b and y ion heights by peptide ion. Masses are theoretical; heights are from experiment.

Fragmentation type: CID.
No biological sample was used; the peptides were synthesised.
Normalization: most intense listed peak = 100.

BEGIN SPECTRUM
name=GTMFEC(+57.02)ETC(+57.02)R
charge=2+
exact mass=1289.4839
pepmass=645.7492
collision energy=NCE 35
# m/z (Th);relative abundance (%);annotation
290.117;8;b3
335.150;24;y2
363.139;2;y5++
427.660;3;y6++
436.197;39;y3
437.185;17;b4
501.194;30;y7++
565.240;31;y4
566.715;84;y8++
617.238;13;y9++
725.271;100;y5
726.259;29;b6
854.313;92;y6
855.301;40;b7
956.349;14;b8
1001.382;70;y7
1116.380;7;b9
1132.422;8;y8
END SPECTRUM

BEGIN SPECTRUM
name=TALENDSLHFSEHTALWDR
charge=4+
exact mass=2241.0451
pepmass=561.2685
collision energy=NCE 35
# m/z (Th);relative abundance (%);annotation
173.092;66;b2
175.119;7;y1
286.176;29;b3
290.146;2;y2
295.158;1;y4++
300.156;2;y7+++
343.170;2;y8+++
372.181;2;y9+++
381.201;8;y6++
415.219;14;b4
421.204;1;y10+++
449.730;10;y7++
466.890;9;y11+++
476.225;21;y3
491.235;6;b9++
494.560;8;b13+++
504.585;12;y12+++
514.251;100;y8++
533.595;39;y13+++
571.938;5;y14+++
589.309;35;y4
589.616;35;b16+++
608.286;2;b11++
631.302;16;y10++
644.289;24;b6
651.643;4;b17+++
652.966;4;y16+++
660.346;22;y5
672.807;14;b12++
689.985;20;b18+++
699.831;29;y11++
714.340;72;y18+++
731.321;3;b7
756.373;12;y12++
761.394;9;y6
799.889;10;y13++
827.379;5;b15++
844.405;1;b8
857.403;7;y14++
883.921;2;b16++
914.424;35;y15++
978.945;2;y16++
981.464;1;b9
1027.496;1;y8
1071.006;1;y18++
1114.528;1;y9
1128.532;1;b10
1215.564;1;b11
1344.607;1;b12
END SPECTRUM

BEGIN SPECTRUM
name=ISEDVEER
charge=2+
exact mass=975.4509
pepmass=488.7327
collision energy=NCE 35
# m/z (Th);relative abundance (%);annotation
175.119;3;y1
201.123;27;b2
266.640;1;y4++
304.162;15;y2
330.166;2;b3
388.675;5;y6++
432.191;6;y7++
433.204;35;y3
445.193;11;b4
532.273;17;y4
544.261;9;b5
647.299;43;y5
673.304;5;b6
776.342;100;y6
802.346;2;b7
863.374;63;y7
END SPECTRUM

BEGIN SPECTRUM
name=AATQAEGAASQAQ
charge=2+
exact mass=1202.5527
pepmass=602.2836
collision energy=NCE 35
# m/z (Th);relative abundance (%);annotation
218.114;5;y2
244.129;6;b3
346.172;4;y3
372.188;11;b4
433.204;39;y4
443.225;27;b5
504.241;34;y5
572.267;96;b6
575.278;10;y6
629.289;12;b7
632.300;54;y7
700.326;72;b8
761.342;21;y8
771.363;100;b9
832.380;13;y9
858.395;13;b10
960.438;7;y10
986.454;31;b11
1057.491;37;b12
1061.486;1;y11
END SPECTRUM

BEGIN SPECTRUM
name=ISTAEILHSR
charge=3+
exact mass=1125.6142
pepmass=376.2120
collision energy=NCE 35
# m/z (Th);relative abundance (%);annotation
175.119;1;y1
201.123;23;b2
256.651;1;y4++
262.151;2;y2
302.171;1;b3
313.193;4;y5++
373.208;1;b4
399.210;3;y3
413.233;13;y7++
433.243;1;b8++
463.756;100;y8++
502.251;1;b5
507.272;76;y9++
512.294;18;y4
615.335;1;b6
625.378;1;y5
728.419;1;b7
754.421;1;y6
825.458;1;y7
END SPECTRUM

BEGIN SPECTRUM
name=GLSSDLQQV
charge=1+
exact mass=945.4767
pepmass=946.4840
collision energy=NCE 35
# m/z (Th);relative abundance (%);annotation
345.177;1;b4
374.203;10;y3
460.204;6;b5
487.287;5;y4
573.288;20;b6
602.314;3;y5
689.346;6;y6
701.346;62;b7
776.378;26;y7
829.405;100;b8
889.463;1;y8
END SPECTRUM

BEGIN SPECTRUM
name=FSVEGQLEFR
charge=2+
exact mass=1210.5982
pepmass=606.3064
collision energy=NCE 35
# m/z (Th);relative abundance (%);annotation
175.119;4;y1
235.108;7;b2
322.187;100;y2
334.176;2;b3
375.201;1;y6++
439.722;1;y7++
451.230;24;y3
463.219;17;b4
489.256;39;y8++
520.240;2;b5
532.772;3;y9++
564.314;23;y4
648.299;4;b6
692.373;12;y5
749.394;71;y6
761.383;5;b7
878.437;52;y7
890.425;6;b8
977.505;22;y8
1037.494;2;b9
1064.537;4;y9
END SPECTRUM